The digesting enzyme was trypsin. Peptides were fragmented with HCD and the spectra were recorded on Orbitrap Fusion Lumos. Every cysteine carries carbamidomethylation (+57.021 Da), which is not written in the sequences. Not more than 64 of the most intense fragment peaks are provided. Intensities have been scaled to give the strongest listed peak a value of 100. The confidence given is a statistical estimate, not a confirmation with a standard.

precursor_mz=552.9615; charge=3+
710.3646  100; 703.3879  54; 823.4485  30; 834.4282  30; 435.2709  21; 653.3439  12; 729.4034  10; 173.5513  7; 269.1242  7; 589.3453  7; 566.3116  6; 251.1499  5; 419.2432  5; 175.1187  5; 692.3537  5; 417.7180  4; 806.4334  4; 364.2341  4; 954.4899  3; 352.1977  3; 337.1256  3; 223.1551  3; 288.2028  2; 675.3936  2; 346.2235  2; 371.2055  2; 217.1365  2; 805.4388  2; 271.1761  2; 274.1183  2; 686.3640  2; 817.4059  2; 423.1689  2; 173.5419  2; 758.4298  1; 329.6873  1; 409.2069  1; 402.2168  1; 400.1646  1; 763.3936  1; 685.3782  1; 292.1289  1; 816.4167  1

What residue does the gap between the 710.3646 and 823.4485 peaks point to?
The difference is 113.0839, which corresponds to leucine or isoleucine (L/I), residue mass 113.0841.

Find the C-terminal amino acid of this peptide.
Arginine, i.e. R.

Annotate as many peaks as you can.
* 710.3646 = y6
* 703.3879 = b7
* 823.4485 = y7
* 834.4282 = b8
* 435.2709 = b4
* 653.3439 = y5
* 269.1242 = int PGN
* 589.3453 = b6
* 566.3116 = y4
* 251.1499 = b2
* 419.2432 = y3
* 175.1187 = y1
* 692.3537 = y6-H2O
* 417.7180 = b8²⁺
* 806.4334 = a8
* 364.2341 = b3
* 954.4899 = y8
* 352.1977 = b7²⁺
* 223.1551 = a2
* 288.2028 = y2
* 675.3936 = a7
* 346.2235 = b3-H2O
* 805.4388 = y7-H2O
* 271.1761 = y2-NH3
* 274.1183 = int GSF-H2O
* 686.3640 = b7-NH3
* 817.4059 = b8-NH3
* 423.1689 = int GSFM
* 409.2069 = b8-NH3²⁺
* 402.2168 = y3-NH3
* 400.1646 = int PGNM
* 685.3782 = b7-H2O
* 292.1289 = int GSF
* 816.4167 = b8-H2O

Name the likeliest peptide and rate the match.
HLLAPGNMLGSFMIR (confidence 0.99)